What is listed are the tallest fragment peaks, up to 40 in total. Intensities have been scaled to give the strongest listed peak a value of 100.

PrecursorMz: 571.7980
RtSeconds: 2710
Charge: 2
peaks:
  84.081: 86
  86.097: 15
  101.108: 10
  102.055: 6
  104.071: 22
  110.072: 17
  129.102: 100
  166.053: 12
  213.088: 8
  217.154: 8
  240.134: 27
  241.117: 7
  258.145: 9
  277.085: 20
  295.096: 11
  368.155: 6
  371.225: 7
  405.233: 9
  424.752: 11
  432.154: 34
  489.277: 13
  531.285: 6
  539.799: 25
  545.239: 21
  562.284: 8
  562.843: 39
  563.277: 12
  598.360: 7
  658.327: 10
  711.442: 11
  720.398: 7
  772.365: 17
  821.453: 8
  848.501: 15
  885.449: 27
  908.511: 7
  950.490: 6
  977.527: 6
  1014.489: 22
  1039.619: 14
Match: KELNILHEM(ox) (prob. 0.99)
Calculated monoisotopic mass: 1141.5801 Da
Error: +1.1 ppm
From protein: Integrin alpha-4 (ITGA4, P13612)
Species: Homo sapiens
Fragment annotation: 166.053 y1, 295.096 y2, 432.154 y3, 545.239 y4, 658.327 y5, 772.365 y6, 885.449 y7, 1014.489 y8, 258.145 b2, 371.225 b3, 598.360 b5, 711.442 b6, 848.501 b7, 424.752 b7++, 977.527 b8, 489.277 b8++, 277.085 y2-H2O, 368.155 y3-CH4SO, 821.453 y7-CH4SO, 950.490 y8-CH4SO, 240.134 b2-H2O, 241.117 b2-NH3, 101.108 a1, 539.799 prec-CH4SO++, 563.277 prec-NH3++, 84.081 K-NH3 immonium, 86.097 L/I immonium, 102.055 E immonium, 110.072 H immonium

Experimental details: Sample: Homo sapiens. Experimental condition: strain: HMy2.C1R transfected with HLA-B*40:02; material: B lymphoblastoid cells; extract: HLA class I-bound peptides (W6/32 immunoaffinity, acid elution). No protease was added before measurement. Acquired on Q Exactive with HCD.